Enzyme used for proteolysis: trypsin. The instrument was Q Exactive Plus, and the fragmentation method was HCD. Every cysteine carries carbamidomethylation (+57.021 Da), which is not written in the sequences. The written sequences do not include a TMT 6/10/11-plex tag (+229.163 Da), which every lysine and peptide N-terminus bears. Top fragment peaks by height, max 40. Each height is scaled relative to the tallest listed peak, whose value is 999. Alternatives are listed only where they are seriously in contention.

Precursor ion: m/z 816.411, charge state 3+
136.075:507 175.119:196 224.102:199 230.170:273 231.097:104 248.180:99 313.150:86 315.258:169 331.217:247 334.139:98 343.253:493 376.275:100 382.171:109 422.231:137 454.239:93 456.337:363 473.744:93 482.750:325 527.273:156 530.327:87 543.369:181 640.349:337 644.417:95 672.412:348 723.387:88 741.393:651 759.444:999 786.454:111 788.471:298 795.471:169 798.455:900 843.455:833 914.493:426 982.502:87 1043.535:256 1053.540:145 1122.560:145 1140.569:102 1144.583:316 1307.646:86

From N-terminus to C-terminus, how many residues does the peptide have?
Length: 21 residues.

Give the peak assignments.
mz,ion
175.12,y1 +R
530.33,y4 +ILE
843.46,y7 +PSE
422.23,y7++
914.49,y8 +A
1043.54,y9 +E
1144.58,y10 +T
1307.65,y11 +Y
331.22,b1 +T
640.35,b4 +PPD
741.39,b5 +T
982.50,b8 +PSG
1053.54,b9 +A
1140.57,b10 +S
723.39,b5-H2O
1122.56,b10-H2O
231.10,int(TE)
313.15,int(PSGA)
136.08,imm Y
230.17,whole tag

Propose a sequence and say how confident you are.
1) TPPDTPSGASYTEAPSEILER	99%

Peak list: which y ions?
y1, y4, y7, y8, y9, y10 and y11.